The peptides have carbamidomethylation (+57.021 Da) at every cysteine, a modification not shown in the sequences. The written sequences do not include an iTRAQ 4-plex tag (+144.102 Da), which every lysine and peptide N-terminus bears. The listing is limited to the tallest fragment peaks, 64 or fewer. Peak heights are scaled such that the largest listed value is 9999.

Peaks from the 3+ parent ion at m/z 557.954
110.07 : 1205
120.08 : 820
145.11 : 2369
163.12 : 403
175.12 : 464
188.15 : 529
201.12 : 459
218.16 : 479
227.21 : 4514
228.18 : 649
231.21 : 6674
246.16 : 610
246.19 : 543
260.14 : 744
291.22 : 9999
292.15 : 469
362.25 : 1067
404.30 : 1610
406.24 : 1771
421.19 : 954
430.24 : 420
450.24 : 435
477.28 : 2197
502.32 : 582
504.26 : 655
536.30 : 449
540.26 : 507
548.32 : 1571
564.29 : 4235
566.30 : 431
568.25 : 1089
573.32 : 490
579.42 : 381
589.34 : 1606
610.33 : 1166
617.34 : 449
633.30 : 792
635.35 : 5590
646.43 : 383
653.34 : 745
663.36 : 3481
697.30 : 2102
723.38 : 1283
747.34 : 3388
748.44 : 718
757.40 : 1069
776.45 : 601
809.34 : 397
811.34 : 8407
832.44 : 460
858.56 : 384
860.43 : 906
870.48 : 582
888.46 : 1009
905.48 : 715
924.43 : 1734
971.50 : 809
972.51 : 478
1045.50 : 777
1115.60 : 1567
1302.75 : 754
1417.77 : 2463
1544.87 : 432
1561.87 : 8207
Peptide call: M[Oxidation]EFENIISAADK
Match probability: 0.99
Elemental formula: C67[13C]6H118N16[15N]2O24S; Calculated monoisotopic mass: 1670.8429 Da; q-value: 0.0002; From protein: Acetylglutamate kinase (argB, Q5F8D8); Residues: 1-12; Organism: Neisseria gonorrhoeae; Residues the ladder does not order: none
Fragment matches:
- 291.22: y1
- 811.34: b5
- 635.35: y5
- 747.34: b5-CH4SO
- 145.11: tag ion
- 477.28: y3
- 697.30: b4
- 406.24: y2
- 924.43: b6
- 548.32: y4
- 568.25: b3
- 421.19: b2
- 860.43: b6-CH4SO
- 120.08: immonium F
- 633.30: b4-CH4SO
- 748.44: y6
- 504.26: b3-CH4SO
- 540.26: a3
- 292.15: b1
- 617.34: y5-H2O
Likely also present: FTGNVLEISGM[Oxidation]AK (3+, m/z 557.64): y2 362.25, b3 450.24, b4 564.29, b5 663.36, b6 776.45, b7 905.48

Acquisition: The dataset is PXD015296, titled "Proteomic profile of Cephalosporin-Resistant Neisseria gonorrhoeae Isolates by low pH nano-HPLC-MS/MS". Sample organism: Neisseria gonorrhoeae. The sample: material: cells; medium: GC agar; time: 20 h growth; extract: whole-cell lysate, tryptic peptides; itraq channels: reference strain ATCC 49226 (114) and three cephalosporin-resistant clinical isolates (115, 116, 117). Proteins were subjected to digestion with trypsin. MS used: Q Exactive.